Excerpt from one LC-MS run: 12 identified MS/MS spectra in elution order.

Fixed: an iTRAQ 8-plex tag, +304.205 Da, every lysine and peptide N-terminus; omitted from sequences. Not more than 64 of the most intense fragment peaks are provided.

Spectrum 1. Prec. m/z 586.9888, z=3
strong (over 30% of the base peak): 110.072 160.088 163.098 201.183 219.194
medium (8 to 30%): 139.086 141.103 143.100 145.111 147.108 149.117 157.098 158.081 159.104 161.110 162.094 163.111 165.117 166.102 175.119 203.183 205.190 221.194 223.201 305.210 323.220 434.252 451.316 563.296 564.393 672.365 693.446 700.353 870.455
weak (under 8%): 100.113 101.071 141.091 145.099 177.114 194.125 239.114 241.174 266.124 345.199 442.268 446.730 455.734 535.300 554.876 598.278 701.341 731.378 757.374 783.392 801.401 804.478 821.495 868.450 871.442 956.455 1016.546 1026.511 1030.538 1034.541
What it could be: {"EEHTHQEIK": "99%"}
Peak identities:
y(1) 451.316
y(2) 564.393
y(3) 693.446
y(4) 821.495
b(1) 434.252
b(2) 563.296
b(3) 700.353
b(4) 801.401
b(7)++ 598.278
y(4)-NH3 804.478
b(4)-H2O 783.392
a(2) 535.300
a(3) 672.365
imm Q 101.071
imm H 110.072
intact tag 305.210

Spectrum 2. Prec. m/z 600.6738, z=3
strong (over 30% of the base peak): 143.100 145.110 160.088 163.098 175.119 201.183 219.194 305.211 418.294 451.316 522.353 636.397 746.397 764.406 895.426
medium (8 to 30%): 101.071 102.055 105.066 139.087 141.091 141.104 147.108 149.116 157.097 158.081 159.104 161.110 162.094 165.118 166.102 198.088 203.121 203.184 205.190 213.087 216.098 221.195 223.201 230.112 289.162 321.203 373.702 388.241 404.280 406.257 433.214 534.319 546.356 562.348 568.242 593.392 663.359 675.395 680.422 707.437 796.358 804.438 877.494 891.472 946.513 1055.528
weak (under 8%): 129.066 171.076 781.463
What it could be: {"LQEESQTSAAK": "90%"}
Peak identities:
y(1) 451.316
y(2) 522.353
y(3) 593.392
y(4) 680.422
y(5) 781.463
b(1) 418.294
b(2) 546.356
b(3) 675.395
b(4) 804.438
b(5) 891.472
imm Q 101.071
imm E 102.055
intact tag 305.211
Further peaks fit a co-eluting peptide: TQETLSQAGQK (3+, m/z 600.34): b(2) 534.319, y(3) 636.397, b(3) 663.359, y(4) 707.437, b(4) 764.406, b(5) 877.494

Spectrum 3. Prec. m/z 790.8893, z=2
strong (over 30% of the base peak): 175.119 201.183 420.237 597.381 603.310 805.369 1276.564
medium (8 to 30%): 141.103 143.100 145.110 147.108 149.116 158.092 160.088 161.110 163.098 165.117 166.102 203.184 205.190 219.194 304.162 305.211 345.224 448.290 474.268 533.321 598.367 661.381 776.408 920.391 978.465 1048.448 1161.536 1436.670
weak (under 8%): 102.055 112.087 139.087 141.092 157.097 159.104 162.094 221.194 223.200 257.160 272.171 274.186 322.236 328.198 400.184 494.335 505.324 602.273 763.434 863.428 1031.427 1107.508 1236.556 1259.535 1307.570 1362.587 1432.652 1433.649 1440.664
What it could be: {"DIQDSDEEAVR": "99%"}
Peak identities:
y(1) 175.119
y(2) 274.186
y(3) 345.224
y(4) 474.268
y(5) 603.310
y(7) 805.369
y(8) 920.391
y(9) 1048.448
y(10) 1161.536
b(1) 420.237
b(2) 533.321
b(3) 661.381
b(4) 776.408
b(5) 863.428
b(6) 978.465
b(7) 1107.508
b(8) 1236.556
b(9) 1307.570
y(1)-NH3 158.092
y(2)-NH3 257.160
y(3)-NH3 328.198
y(9)-NH3 1031.427
a(2) 505.324
imm E 102.055
imm R-NH3 112.087
intact tag 305.211

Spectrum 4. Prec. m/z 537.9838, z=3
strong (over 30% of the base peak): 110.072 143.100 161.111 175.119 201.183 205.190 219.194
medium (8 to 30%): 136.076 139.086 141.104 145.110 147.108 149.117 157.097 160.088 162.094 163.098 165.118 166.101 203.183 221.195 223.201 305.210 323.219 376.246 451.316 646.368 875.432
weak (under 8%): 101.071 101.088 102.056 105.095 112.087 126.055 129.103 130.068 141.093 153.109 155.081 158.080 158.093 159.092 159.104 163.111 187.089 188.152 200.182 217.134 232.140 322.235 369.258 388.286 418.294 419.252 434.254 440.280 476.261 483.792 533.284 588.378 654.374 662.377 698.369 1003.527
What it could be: {"KGGDLGPFGR": "90%"}
Peak identities:
y(1) 175.119
y(2) 232.140
y(4) 476.261
y(5) 533.284
y(6) 646.368
y(9) 875.432
b(1)++ 369.258
b(4)++ 483.792
y(1)-NH3 158.093
imm R-NH3 112.087
intact tag 305.210

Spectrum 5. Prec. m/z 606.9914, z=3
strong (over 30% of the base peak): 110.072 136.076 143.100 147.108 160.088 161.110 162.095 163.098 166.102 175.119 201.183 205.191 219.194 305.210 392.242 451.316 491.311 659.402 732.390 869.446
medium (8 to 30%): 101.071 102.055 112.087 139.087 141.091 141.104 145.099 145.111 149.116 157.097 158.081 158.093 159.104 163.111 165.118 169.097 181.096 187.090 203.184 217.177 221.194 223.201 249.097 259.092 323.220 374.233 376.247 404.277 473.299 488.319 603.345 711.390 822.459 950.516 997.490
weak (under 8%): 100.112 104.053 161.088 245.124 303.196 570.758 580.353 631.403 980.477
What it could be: {"SVPAYQHEDIISR": "99%"}
Peak identities:
y(1) 175.119
y(4) 488.319
y(5) 603.345
y(6) 732.390
y(7) 869.446
y(8) 997.490
b(1) 392.242
b(2) 491.311
b(4) 659.402
b(5) 822.459
b(6) 950.516
y(1)-NH3 158.093
y(2)-NH3 245.124
y(8)-NH3 980.477
b(2)-H2O 473.299
a(4) 631.403
imm Q 101.071
imm E 102.055
imm H 110.072
imm R-NH3 112.087
imm Y 136.076
intact tag 305.210

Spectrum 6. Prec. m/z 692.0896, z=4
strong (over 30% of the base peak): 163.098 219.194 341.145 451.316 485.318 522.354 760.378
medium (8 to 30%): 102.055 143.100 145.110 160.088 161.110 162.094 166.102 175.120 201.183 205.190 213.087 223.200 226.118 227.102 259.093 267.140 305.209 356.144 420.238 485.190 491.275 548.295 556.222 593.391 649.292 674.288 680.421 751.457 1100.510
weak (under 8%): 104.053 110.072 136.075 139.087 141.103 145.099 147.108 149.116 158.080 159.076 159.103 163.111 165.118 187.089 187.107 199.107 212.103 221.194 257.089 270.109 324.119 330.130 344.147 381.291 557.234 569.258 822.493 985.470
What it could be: {"DAGPDPQDVEMPEEEAASAAK": "99%"}
Peak identities:
y(1) 451.316
y(2) 522.354
y(3) 593.391
y(4) 680.421
y(5) 751.457
y(6) 822.493
b(1) 420.238
b(2) 491.275
b(3) 548.295
b(5) 760.378
b(8) 1100.510
internal AGP 226.118
internal GPD 270.109
internal EEA 330.130
internal DPQ 341.145
internal PEE 356.144
internal PEEEA 556.222
internal PQDVE 569.258
imm E 102.055
imm M 104.053
intact tag 305.209

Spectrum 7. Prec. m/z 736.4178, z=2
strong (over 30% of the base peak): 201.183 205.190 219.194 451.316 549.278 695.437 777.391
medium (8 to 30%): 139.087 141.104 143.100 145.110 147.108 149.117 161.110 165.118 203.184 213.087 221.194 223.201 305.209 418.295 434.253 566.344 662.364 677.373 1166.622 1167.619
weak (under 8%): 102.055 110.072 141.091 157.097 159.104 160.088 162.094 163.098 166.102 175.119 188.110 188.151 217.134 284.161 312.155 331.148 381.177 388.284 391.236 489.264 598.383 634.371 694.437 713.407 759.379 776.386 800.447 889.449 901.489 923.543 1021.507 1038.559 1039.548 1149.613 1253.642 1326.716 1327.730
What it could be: {"EDLDPFK": "99%"}
Peak identities:
y(1) 451.316
y(2) 598.383
y(3) 695.437
y(5) 923.543
y(6) 1038.559
b(1) 434.253
b(2) 549.278
b(3) 662.364
b(4) 777.391
b(6) 1021.507
b(4)-H2O 759.379
a(3) 634.371
imm E 102.055
intact tag 305.209

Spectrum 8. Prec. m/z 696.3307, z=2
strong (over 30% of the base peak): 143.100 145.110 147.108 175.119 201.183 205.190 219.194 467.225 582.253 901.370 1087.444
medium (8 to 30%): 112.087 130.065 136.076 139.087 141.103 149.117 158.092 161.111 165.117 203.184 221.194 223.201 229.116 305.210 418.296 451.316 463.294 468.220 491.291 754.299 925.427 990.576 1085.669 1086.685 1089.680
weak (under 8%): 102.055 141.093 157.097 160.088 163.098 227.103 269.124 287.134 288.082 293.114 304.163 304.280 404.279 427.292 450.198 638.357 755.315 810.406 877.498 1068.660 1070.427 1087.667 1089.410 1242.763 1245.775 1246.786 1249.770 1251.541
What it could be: {"WFGDDYER": "99%"}
Peak identities:
y(1) 175.119
y(2) 304.163
y(3) 467.225
y(4) 582.253
y(6) 754.299
y(7) 901.370
b(1) 491.291
b(2) 638.357
b(4) 810.406
b(5) 925.427
y(1)-NH3 158.092
y(2)-NH3 287.134
y(3)-NH3 450.198
a(1) 463.294
internal GDD 288.082
imm E 102.055
imm R-NH3 112.087
imm Y 136.076
intact tag 305.210

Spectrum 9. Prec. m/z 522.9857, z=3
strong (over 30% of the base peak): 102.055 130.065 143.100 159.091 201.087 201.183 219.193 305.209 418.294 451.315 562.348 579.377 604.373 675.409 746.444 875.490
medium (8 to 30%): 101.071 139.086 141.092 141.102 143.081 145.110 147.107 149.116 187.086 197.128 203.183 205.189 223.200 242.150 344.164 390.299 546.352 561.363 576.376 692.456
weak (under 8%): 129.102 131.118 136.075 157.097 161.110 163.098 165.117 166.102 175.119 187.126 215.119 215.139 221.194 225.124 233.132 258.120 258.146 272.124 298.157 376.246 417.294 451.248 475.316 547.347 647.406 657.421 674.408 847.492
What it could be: {"LWAAELQK": "99%"}
Peak identities:
y(1) 451.315
y(2) 579.377
y(3) 692.456
b(1) 418.294
b(2) 604.373
b(3) 675.409
b(4) 746.444
b(5) 875.490
y(2)-H2O 561.363
y(2)-NH3 562.348
a(1) 390.299
a(2) 576.376
a(5) 847.492
internal AA 143.081
internal AE 201.087
internal LQ 242.150
internal WA 258.120
internal AAE 272.124
imm Q 101.071
imm E 102.055
imm W 159.091
intact tag 305.209

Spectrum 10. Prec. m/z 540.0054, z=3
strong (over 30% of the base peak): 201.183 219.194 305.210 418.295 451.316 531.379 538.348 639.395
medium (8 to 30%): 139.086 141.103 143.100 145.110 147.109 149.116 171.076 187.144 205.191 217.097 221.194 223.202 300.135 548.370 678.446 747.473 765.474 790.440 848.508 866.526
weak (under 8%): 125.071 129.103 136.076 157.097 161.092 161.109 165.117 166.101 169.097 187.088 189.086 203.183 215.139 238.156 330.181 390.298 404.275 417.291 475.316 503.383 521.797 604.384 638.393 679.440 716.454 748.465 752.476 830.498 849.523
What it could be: {"LIFSTITSK": "99%"}
Peak identities:
y(1) 451.316
y(2) 538.348
y(3) 639.395
y(4) 752.476
b(1) 418.295
b(2) 531.379
b(3) 678.446
b(4) 765.474
b(5) 866.526
b(4)-H2O 747.473
b(5)-H2O 848.508
a(1) 390.298
a(2) 503.383
internal ST-CO 161.092
internal ST-H2O 171.076
internal TI-CO 187.144
internal ST 189.086
internal TI 215.139
intact tag 305.210

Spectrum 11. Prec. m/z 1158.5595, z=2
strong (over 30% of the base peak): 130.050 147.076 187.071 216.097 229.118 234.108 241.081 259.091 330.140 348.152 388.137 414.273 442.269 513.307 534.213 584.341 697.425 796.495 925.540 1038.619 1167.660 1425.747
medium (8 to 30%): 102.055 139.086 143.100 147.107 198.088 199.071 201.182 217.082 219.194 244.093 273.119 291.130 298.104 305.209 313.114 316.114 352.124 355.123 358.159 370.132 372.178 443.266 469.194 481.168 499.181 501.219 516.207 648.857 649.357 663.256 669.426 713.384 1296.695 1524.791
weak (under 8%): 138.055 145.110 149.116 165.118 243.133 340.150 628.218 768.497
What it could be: {"HAALVELEEEVEEGEGGSQ": "99%"}
Peak identities:
y(1) 147.076
y(2) 234.108
y(3) 291.130
y(4) 348.152
y(6) 534.213
y(7) 663.256
b(1) 442.269
b(2) 513.307
b(3) 584.341
b(4) 697.425
b(5) 796.495
b(6) 925.540
b(7) 1038.619
b(8) 1167.660
b(9) 1296.695
b(9)++ 648.857
b(10) 1425.747
b(10)++ 713.384
y(1)-NH3 130.050
y(2)-H2O 216.097
y(2)-NH3 217.082
y(3)-H2O 273.119
y(4)-H2O 330.140
y(6)-H2O 516.207
a(1) 414.273
a(5) 768.497
internal EG 187.071
internal VE 229.118
internal EE-H2O 241.081
internal EL 243.133
internal GEG 244.093
internal EE 259.091
internal EEG-H2O 298.104
internal EEG 316.114
internal EEV-H2O 340.150
internal EEV 358.159
internal ELE 372.178
internal ELEE 501.219
imm E 102.055
intact tag 305.209
b(9)++ iso1 649.357

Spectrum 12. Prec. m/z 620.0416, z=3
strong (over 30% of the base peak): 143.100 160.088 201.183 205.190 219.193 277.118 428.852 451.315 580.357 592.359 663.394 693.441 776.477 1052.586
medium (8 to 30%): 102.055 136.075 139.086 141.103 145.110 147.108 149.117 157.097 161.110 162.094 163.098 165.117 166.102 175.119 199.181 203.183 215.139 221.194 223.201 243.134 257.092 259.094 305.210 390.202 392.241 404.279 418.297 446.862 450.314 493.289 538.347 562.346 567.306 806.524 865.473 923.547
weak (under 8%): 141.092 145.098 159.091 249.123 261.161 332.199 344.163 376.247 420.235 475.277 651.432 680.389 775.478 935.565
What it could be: {"STVAIFEILEK": "99%"}
Peak identities:
y(1) 451.315
y(2) 580.357
y(3) 693.441
y(4) 806.524
y(5) 935.565
b(1) 392.241
b(2) 493.289
b(3) 592.359
b(4) 663.394
b(5) 776.477
b(6) 923.547
b(7) 1052.586
y(2)-H2O 562.346
b(2)-H2O 475.277
internal IFE 390.202
imm E 102.055
intact tag 305.210

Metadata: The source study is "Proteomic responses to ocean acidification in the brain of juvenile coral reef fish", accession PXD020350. Biological source: Acanthochromis polyacanthus. Recorded for this sample: material: whole brain; time: juvenile, 5 weeks old; extract: protein, tryptic peptides, SCX fractionated; mixed channels: control and elevated CO2 (short-term, long-term, inter-generational) for sensitive and tolerant parental phenotypes. The peptides come from proteins digested with trypsin. Instrument used: Q Exactive HF.